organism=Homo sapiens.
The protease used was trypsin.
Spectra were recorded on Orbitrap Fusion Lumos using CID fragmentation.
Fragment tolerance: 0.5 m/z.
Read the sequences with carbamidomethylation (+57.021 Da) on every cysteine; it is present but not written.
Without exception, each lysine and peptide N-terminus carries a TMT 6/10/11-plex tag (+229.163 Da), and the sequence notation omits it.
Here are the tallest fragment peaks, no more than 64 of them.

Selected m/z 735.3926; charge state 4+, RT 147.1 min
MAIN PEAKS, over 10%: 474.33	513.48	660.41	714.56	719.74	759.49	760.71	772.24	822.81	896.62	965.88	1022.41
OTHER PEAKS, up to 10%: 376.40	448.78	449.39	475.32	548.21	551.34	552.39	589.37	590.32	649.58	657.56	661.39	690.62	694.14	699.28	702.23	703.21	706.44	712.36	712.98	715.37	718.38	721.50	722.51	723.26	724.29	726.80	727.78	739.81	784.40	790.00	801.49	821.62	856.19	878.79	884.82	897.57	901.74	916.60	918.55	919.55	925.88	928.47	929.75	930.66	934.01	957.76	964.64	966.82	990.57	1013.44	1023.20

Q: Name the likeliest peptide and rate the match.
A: VQAERPDTM(+15.99)LGVVCGALHVADVSLR
Probability: 99%
Alternative assignments: none close

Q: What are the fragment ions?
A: 474.33 (y_4) | 475.32 (y_4 iso1) | 513.48 (b_7++) | 589.37 (y_5) | 649.58 (y_12++) | 657.56 (b_4) | 660.41 (y_6) | 661.39 (y_6 iso1) | 727.78 (b_18+++) | 759.49 (y_7) | 760.71 (b_19+++) | 772.24 (b_12++) | 821.62 (b_13++) | 822.81 (b_21+++) | 896.62 (y_8) | 897.57 (y_8 iso1) | 965.88 (b_16++) | 1022.41 (b_17++)